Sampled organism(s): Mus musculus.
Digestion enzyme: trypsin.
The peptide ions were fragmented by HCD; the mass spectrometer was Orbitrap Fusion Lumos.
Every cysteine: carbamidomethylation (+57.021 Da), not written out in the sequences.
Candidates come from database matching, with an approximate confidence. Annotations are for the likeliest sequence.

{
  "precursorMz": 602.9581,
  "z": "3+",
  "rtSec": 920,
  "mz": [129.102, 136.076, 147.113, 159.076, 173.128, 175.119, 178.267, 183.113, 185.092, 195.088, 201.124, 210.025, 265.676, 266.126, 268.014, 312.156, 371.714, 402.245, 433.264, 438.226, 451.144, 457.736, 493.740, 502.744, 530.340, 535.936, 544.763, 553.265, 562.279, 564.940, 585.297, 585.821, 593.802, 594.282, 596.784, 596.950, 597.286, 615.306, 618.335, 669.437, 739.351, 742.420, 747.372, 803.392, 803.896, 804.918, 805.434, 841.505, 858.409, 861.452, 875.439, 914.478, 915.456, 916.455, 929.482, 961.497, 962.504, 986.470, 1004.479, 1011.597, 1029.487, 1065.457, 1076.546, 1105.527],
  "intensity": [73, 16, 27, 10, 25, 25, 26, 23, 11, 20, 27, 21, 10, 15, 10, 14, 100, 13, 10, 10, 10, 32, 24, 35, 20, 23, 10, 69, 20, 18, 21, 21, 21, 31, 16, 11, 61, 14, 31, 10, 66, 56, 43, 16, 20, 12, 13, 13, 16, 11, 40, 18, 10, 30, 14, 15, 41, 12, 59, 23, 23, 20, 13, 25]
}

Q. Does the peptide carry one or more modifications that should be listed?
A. None.

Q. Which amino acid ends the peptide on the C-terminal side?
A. R (arginine).

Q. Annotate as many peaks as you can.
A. 175.119: y1 +R; 402.245: y3 +VQ; 530.340: y4 +K; 265.676: y4(2+); 742.420: y6 +PD; 371.714: y6(2+); 914.478: y8 +GD; 457.736: y8(2+); 1029.487: y9 +D; 596.784: y10(2+) +Y; 739.351: y13(2+) +GEV; 803.392: y14(2+) +K; 535.936: y14(3+); 564.940: y15(3+) +S; 615.306: b6; 1065.457: b10; 596.950: precursor-H2O(3+); 597.286: precursor-NH3(3+); 451.144: YDGD internal; 136.076: Y immonium; 803.896: y14(2+) isotope

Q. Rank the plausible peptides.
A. NSKGEVYDGDPDKVQR [99%]